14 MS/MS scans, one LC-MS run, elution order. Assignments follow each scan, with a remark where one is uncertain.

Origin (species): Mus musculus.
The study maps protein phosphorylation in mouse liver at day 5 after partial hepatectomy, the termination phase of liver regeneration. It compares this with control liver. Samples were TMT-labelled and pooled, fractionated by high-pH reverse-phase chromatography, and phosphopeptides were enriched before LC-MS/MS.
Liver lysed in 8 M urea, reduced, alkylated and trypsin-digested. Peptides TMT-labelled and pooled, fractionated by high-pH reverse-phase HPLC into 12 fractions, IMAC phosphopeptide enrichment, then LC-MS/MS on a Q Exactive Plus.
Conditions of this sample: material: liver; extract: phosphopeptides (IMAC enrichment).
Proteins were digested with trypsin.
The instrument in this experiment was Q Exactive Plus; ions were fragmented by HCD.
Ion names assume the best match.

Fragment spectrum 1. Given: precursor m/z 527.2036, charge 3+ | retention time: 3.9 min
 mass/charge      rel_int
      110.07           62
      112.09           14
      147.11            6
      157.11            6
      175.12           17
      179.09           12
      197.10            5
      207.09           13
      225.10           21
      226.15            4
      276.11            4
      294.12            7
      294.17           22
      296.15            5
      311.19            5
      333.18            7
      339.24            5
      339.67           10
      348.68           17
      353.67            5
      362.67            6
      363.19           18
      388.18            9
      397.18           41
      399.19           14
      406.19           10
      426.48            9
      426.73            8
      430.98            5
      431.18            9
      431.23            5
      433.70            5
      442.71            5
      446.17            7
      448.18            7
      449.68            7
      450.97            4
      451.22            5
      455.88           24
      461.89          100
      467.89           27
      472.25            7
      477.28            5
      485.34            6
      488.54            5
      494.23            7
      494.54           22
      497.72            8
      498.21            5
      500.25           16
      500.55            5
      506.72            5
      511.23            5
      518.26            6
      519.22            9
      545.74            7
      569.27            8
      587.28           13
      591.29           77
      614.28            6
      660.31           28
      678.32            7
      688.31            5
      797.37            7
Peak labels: none made
Proposed sequence: unassigned

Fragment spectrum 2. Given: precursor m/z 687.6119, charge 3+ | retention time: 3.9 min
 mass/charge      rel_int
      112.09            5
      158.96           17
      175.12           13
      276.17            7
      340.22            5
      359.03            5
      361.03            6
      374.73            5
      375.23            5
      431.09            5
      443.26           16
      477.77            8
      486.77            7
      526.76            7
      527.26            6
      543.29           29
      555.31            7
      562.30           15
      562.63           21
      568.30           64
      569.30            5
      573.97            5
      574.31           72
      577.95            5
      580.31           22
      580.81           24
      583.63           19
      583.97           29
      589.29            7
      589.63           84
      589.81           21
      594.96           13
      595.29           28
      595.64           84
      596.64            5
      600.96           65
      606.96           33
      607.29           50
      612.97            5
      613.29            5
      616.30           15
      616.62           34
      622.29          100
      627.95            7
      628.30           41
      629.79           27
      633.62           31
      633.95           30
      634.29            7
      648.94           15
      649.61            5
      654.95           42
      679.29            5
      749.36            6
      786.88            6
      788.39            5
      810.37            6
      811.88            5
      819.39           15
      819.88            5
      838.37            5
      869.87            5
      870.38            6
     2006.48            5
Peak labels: none made
Proposed sequence: not identified

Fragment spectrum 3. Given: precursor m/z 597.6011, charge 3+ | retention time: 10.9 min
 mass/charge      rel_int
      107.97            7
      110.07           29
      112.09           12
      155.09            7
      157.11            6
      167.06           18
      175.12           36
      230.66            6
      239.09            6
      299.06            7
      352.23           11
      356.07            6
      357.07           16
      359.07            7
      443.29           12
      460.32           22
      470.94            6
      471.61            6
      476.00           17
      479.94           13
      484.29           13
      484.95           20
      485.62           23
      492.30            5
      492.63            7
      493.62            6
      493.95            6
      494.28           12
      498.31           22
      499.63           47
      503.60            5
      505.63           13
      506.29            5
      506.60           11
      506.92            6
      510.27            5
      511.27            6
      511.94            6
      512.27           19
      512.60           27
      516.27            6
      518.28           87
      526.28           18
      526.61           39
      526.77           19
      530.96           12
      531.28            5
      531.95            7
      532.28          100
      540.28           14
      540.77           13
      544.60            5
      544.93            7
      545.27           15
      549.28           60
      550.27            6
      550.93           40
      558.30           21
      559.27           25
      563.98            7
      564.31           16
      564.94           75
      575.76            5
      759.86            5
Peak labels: none made
Proposed sequence: no confident match

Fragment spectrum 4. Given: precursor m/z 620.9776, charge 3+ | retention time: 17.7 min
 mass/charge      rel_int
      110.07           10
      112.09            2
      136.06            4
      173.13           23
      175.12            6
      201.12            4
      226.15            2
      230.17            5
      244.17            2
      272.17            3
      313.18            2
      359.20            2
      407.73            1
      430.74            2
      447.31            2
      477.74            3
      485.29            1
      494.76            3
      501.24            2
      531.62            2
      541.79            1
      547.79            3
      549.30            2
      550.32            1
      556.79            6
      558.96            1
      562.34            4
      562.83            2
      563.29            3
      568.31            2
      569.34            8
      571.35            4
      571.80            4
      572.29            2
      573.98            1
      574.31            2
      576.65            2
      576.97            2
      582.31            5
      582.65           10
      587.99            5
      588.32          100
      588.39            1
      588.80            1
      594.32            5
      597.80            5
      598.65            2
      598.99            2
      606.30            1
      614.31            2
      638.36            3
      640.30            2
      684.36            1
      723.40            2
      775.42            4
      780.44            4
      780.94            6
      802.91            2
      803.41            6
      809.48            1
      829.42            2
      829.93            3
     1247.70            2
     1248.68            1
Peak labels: none made
Proposed sequence: unknown

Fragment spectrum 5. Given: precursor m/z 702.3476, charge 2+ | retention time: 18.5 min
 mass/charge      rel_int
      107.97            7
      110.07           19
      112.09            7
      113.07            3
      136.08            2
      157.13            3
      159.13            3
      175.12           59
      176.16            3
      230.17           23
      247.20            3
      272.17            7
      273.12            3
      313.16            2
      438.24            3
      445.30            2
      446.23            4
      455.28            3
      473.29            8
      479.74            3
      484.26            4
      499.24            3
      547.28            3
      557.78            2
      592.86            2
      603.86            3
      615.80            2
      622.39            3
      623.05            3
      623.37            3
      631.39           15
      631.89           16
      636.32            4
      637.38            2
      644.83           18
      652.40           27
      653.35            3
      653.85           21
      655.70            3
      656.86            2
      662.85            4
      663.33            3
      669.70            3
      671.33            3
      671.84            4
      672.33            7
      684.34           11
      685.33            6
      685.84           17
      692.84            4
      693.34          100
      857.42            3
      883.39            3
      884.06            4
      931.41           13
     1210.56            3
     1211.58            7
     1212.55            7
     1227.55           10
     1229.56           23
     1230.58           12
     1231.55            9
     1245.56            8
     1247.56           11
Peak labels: none made
Proposed sequence: not identified

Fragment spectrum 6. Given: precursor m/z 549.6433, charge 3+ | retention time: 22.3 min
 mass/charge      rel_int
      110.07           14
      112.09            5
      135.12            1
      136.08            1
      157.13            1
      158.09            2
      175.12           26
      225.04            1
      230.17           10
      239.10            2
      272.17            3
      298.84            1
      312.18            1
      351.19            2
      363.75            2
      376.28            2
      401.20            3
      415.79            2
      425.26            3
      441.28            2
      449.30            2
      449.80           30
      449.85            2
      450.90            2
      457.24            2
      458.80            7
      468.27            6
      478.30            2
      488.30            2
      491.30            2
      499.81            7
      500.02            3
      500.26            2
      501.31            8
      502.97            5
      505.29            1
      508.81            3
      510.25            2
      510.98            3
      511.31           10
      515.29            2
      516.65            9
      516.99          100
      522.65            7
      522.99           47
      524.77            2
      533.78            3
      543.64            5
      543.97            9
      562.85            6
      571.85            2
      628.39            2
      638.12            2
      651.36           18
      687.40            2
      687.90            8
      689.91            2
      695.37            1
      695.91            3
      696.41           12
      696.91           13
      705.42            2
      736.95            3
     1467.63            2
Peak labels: none made
Proposed sequence: no confident match

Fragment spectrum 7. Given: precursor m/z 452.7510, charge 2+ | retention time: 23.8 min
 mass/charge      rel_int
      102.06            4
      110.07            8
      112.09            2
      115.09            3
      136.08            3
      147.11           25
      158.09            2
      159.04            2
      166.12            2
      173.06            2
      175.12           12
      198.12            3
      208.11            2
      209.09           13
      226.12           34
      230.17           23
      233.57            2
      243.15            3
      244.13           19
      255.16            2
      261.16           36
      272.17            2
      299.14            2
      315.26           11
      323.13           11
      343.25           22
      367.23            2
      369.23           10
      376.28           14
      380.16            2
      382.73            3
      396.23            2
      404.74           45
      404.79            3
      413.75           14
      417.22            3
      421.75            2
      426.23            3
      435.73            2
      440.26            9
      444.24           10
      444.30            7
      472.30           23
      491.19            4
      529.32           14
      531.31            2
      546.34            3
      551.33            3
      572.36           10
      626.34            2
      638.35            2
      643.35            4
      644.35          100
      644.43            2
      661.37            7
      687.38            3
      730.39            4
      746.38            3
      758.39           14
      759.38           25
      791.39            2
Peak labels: none made
Proposed sequence: unidentified

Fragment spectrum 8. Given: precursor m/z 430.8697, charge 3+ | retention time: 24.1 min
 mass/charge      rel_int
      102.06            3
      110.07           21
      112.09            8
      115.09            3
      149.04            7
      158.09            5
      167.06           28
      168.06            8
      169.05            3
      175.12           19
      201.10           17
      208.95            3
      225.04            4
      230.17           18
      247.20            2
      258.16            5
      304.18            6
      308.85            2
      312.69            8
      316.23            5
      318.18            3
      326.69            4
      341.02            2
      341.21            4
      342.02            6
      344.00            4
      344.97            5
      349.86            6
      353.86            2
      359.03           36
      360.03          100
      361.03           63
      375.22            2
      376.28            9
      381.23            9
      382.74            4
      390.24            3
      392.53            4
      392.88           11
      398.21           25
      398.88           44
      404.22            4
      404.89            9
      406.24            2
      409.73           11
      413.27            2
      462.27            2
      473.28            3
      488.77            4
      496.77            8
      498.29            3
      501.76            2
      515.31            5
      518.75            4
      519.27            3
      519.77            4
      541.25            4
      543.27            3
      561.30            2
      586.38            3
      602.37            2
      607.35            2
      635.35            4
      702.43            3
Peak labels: none made
Proposed sequence: no confident match

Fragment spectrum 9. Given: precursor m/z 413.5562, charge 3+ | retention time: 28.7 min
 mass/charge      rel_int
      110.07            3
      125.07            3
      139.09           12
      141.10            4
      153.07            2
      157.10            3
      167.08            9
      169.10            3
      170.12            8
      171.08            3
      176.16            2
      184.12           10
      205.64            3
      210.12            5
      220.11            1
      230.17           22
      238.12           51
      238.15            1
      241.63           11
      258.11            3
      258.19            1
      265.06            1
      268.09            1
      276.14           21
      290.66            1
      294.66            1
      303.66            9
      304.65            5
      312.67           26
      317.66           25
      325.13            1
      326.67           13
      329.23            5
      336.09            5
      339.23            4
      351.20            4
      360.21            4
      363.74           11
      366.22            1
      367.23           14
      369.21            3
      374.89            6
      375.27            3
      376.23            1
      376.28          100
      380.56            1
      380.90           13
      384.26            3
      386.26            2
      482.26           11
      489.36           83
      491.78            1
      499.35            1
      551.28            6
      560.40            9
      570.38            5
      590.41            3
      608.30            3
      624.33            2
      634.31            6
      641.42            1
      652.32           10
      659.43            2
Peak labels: none made
Proposed sequence: not identified

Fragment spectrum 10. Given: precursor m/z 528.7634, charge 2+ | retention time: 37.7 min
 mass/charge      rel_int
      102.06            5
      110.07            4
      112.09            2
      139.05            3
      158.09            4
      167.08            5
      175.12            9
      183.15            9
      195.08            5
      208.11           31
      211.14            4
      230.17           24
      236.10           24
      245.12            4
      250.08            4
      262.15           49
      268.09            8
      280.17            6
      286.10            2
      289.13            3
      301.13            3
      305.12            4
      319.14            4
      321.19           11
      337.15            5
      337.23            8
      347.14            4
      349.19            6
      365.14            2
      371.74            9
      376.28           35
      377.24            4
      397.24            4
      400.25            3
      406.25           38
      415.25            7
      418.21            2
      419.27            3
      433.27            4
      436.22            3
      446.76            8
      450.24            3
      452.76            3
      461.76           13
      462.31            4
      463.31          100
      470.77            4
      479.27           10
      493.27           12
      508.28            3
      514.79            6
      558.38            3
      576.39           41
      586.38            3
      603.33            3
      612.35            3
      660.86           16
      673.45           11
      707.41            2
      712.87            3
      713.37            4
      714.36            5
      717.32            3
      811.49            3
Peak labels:
mz,ion
376.28,y1
463.31,y2
576.39,y3
673.45,y4
337.23,y4²⁺
558.38,y3-H2O
371.74,y5-H3PO4²⁺
415.25,y6-H3PO4²⁺
286.10,b3-H3PO4
102.06,a1
230.17,cleaved tag
Proposed sequence: [Acetyl]-SSS[Phospho]PLSK[TMT6plex] (80%)

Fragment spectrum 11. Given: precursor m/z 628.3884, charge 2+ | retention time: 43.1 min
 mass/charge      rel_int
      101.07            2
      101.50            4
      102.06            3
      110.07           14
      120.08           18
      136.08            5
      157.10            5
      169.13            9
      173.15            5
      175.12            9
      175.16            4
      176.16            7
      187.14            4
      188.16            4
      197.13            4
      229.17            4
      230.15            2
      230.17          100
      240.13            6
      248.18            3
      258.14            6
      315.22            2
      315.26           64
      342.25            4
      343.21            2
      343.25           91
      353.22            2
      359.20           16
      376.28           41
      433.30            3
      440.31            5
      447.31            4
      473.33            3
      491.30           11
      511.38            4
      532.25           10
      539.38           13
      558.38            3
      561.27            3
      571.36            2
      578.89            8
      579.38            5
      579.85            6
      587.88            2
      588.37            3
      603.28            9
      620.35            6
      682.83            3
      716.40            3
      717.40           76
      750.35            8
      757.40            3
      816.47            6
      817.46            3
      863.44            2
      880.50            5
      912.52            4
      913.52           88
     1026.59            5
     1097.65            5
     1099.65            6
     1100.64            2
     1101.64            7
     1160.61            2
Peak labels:
mz,ion
376.28,y1
491.30,y2
620.35,y3
717.40,y4
359.20,y4²⁺
816.47,y5
913.52,y6
343.25,b1
440.31,b2
539.38,b3
880.50,b6
315.26,a1
511.38,a3
169.13,internal PV-CO
197.13,internal PV
102.06,imm E
230.17,cleaved tag
Proposed sequence: [TMT6plex]-IPVPEDK[TMT6plex] (90%)
Bond coverage: 6 of 6

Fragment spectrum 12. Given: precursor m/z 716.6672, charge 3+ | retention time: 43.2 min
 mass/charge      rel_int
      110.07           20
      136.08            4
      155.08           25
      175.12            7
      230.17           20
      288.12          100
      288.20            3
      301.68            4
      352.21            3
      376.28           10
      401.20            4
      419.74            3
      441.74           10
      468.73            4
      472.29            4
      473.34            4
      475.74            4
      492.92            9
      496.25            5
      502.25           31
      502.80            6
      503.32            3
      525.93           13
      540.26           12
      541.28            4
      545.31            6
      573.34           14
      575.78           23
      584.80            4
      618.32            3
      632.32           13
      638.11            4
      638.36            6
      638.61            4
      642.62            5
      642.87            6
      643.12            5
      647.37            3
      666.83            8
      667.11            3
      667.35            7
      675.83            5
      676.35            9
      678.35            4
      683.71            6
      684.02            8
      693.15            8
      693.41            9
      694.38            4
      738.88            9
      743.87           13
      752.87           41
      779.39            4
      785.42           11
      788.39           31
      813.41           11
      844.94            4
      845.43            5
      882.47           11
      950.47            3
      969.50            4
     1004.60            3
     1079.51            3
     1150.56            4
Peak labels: none made
Proposed sequence: unassigned

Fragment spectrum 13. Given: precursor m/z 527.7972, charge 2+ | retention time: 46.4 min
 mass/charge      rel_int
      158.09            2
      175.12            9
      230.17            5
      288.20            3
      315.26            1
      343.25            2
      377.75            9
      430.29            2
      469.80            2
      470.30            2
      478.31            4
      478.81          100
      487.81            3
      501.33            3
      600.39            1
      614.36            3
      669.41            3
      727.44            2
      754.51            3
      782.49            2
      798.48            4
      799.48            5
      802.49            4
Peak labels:
mz,ion
175.12,y1
288.20,y2
343.25,b1
430.29,b2
501.33,b3
600.39,b4
158.09,y1-NH3
614.36,y6-H3PO4
669.41,b5-H3PO4
315.26,a1
478.81,precursor-H3PO4²⁺
230.17,cleaved tag
Proposed sequence: [TMT6plex]-LSAVS[Phospho]LR (90%)
Bond coverage: 6 of 6

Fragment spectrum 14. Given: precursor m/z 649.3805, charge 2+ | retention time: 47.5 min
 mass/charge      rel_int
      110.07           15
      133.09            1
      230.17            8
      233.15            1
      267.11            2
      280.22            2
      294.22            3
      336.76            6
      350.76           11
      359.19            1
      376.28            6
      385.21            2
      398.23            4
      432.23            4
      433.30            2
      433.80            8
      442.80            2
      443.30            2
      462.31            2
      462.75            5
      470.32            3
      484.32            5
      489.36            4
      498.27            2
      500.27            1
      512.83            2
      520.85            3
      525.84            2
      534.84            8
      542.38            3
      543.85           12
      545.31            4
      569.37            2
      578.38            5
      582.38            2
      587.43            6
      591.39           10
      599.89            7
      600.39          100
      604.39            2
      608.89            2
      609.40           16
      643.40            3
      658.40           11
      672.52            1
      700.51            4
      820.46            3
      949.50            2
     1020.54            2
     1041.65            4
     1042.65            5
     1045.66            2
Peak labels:
mz,ion
233.15,y2
587.43,b1
700.51,b2
500.27,y5-H3PO4
433.80,b4-H3PO4²⁺
484.32,b5-H3PO4²⁺
534.84,b6-H3PO4²⁺
672.52,a2
600.39,precursor-H3PO4²⁺
230.17,cleaved tag
Proposed sequence: [TMT6plex]-K[TMT6plex]LPS[Phospho]TTL (55%); else [TMT6plex]-K[TMT6plex]LPST[Phospho]TL (30%)
The fragments leave the site open.